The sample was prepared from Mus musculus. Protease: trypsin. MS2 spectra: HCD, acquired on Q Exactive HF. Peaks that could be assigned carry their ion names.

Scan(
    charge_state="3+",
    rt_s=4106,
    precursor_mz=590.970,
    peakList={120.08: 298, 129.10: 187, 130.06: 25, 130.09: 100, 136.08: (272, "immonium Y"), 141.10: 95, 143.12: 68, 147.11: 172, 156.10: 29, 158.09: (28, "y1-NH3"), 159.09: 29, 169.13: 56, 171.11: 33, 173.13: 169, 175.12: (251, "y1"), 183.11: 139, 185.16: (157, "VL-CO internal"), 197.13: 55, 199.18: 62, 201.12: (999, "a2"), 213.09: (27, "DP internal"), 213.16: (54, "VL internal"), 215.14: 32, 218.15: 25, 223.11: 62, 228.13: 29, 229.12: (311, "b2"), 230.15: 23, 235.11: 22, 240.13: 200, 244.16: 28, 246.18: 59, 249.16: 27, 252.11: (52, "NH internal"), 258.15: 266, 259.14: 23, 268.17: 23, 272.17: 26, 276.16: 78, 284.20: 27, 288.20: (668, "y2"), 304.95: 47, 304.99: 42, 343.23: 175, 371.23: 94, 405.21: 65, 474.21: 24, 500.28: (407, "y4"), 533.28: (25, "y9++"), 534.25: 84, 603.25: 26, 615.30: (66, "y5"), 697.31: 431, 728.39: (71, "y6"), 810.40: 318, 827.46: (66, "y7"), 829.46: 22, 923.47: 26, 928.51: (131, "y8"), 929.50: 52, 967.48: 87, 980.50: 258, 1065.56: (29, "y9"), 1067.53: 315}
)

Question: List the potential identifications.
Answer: DLLSYNHTVLDPDLR (prob. 99%)